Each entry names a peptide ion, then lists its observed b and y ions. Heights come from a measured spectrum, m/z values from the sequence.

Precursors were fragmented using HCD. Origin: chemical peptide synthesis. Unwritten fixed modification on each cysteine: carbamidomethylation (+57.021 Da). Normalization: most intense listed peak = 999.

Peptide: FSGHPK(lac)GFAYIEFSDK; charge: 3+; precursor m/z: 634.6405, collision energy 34
> [147.113, 237] = y1
> [235.108, 170] = b2
> [262.140, 362] = y2
> [349.172, 598] = y3
> [369.687, 26] = y6 2+
> [392.193, 61] = b7 2+
> [429.188, 287] = b4
> [451.219, 24] = y7 2+
> [465.727, 35] = b8 2+
> [496.240, 785] = y4
> [501.246, 53] = b9 2+
> [526.241, 43] = b5
> [625.283, 984] = y5
> [726.357, 140] = b6
> [737.367, 254] = y12 2+
> [738.367, 999] = y6
> [783.378, 410] = b7
> [805.896, 31] = y13 2+
> [877.923, 116] = y15 2+
> [901.430, 626] = y7
> [930.447, 476] = b8
> [972.467, 247] = y8
> [1001.484, 804] = b9
> [1119.536, 52] = y9
> [1164.547, 349] = b10
> [1176.557, 183] = y10
> [1376.673, 37] = y11
> [1473.726, 157] = y12

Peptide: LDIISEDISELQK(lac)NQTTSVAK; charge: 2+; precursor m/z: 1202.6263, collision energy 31
> [147.113, 282] = y1
> [218.150, 340] = y2
> [229.118, 311] = b2
> [317.218, 90] = y3
> [342.202, 999] = b3
> [404.250, 329] = y4
> [455.286, 132] = b4
> [505.298, 113] = y5
> [606.346, 163] = y6
> [671.361, 14] = b6
> [786.388, 309] = b7
> [848.447, 458] = y8
> [986.504, 98] = b9
> [1048.563, 109] = y9
> [1088.571, 316] = y19 2+
> [1115.547, 19] = b10
> [1176.622, 229] = y10
> [1289.706, 165] = y11
> [1418.749, 94] = y12
> [1505.781, 234] = y13

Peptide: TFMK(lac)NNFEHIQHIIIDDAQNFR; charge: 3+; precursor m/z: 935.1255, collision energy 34
> [175.119, 330] = y1
> [249.123, 657] = b2
> [580.280, 48] = b4
> [635.326, 640] = y5
> [671.349, 50] = y11 2+
> [750.353, 396] = y6
> [860.450, 104] = y14 2+
> [865.380, 305] = y7
> [978.464, 603] = y8
> [998.505, 75] = y16 2+
> [1055.527, 76] = y17 2+
> [1091.548, 999] = y9
> [1112.548, 271] = y18 2+
> [1204.632, 441] = y10
> [1212.606, 181] = y19 2+
> [1221.536, 85] = b9
> [1241.595, 205] = b20 2+
> [1278.127, 72] = y20 2+
> [1341.691, 328] = y11
> [1462.678, 114] = b11
> [1469.750, 260] = y12
> [1582.834, 78] = y13
> [1719.893, 64] = y14

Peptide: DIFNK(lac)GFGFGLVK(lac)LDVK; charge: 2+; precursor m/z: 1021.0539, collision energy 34
> [147.113, 306] = y1
> [229.118, 709] = b2
> [246.181, 548] = y2
> [361.208, 436] = y3
> [376.187, 226] = b3
> [474.292, 509] = y4
> [490.230, 232] = b4
> [674.408, 999] = y5
> [690.346, 474] = b5
> [773.477, 338] = y6
> [776.443, 49] = y13 2+
> [886.561, 109] = y7
> [943.582, 632] = y8
> [1090.651, 205] = y9
> [1147.672, 781] = y10
> [1294.741, 287] = y11
> [1351.762, 819] = y12
> [1551.878, 168] = y13
> [1665.921, 59] = y14

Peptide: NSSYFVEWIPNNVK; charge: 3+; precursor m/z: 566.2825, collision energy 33
> [147.113, 36] = y1
> [202.082, 91] = b2
> [246.181, 10] = y2
> [286.164, 120] = y5 2+
> [289.114, 18] = b3
> [360.224, 64] = y3
> [452.178, 33] = b4
> [474.267, 75] = y4
> [571.320, 999] = y5
> [599.246, 44] = b5
> [684.404, 86] = y6
> [698.314, 27] = b6
> [827.357, 27] = b7
> [870.483, 63] = y7
> [999.526, 31] = y8
> [1013.436, 12] = b8

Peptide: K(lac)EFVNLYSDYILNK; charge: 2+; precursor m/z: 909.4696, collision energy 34
> [147.113, 506] = y1
> [261.156, 385] = y2
> [330.166, 999] = b2
> [374.240, 442] = y3
> [477.234, 980] = b3
> [487.324, 205] = y4
> [650.387, 116] = y5
> [852.446, 159] = y7
> [1015.509, 111] = y8